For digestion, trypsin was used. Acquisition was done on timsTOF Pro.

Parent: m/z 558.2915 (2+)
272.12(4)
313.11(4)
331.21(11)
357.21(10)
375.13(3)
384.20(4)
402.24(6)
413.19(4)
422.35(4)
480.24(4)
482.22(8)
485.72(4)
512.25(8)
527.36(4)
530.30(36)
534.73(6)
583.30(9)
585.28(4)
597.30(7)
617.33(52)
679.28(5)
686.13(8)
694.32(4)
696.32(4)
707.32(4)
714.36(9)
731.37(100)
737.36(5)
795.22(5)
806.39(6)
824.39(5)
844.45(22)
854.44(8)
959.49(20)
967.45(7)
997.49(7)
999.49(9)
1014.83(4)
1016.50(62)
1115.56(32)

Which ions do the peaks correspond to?
272.12  b3
331.21  y3
402.24  y4
480.24  y9++
482.22  b5-NH3
530.30  y5
617.33  y6
696.32  b7-H2O
714.36  y7-NH3
731.37  y7
824.39  b9-H2O
844.45  y8
959.49  y9
999.49  y10-NH3
1016.50  y10

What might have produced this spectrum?
VGDINSQAGVR
Assignment confidence: high

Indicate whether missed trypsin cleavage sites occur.
The peptide contains none.